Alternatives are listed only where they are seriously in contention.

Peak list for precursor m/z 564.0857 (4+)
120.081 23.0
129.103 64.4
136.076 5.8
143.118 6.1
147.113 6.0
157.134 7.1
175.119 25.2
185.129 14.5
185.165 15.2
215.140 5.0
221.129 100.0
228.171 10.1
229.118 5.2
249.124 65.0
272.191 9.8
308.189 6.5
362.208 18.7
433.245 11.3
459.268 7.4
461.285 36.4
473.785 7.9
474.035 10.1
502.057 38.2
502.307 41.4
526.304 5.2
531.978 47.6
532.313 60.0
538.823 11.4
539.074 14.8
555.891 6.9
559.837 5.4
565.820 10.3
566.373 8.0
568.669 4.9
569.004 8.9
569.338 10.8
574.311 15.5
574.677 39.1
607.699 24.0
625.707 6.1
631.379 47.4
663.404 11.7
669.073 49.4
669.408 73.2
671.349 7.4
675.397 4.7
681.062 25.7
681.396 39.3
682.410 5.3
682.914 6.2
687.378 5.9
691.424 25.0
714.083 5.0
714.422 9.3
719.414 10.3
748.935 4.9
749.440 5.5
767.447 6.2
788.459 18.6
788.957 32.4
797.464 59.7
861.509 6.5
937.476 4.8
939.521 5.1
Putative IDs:
* TFLAVKPDGVQRRLVGEIVR (prob. 90%)
PTMs: none
Error: +0.9 ppm
Intensity explained: 73%
Protein match: Nucleoside diphosphate kinase 3 (NME3, Q13232)
Location: 24-43
Organism: Homo sapiens
Observed mass: 2252.314 Da
Order not shown by the fragments: G9-V19
Assigned peaks: y1 at 175.119 | y12^2 at 691.424 | y12^3 at 461.285 | y13^2 at 748.935 | y14^2 at 797.464 | y14^3 at 531.978 | y15^2 at 861.509 | y15^3 at 574.677 | y16^3 at 607.699 | y17^3 at 631.379 | y17^4 at 473.785 | y18^3 at 669.073 | y18^4 at 502.057 | y19^4 at 538.823 | b2 at 249.124 | b3 at 362.208 | b4 at 433.245 | b5 at 532.313 | y12-NH3^2 at 682.914 | y14-H2O^2 at 788.459 | y14-NH3^2 at 788.957 | a2 at 221.129 | internal LA-CO at 157.134 | internal LA at 185.129 | internal VK at 228.171 | immonium F at 120.081 | y17^4 iso1 at 474.035 | y18^4 iso1 at 502.307 | y19^4 iso1 at 539.074 | y18^3 iso1 at 669.408 | y13^2 iso1 at 749.440

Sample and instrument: The sample is from Homo sapiens. Protease for the digest: trypsin. For these spectra the fragmentation method was HCD.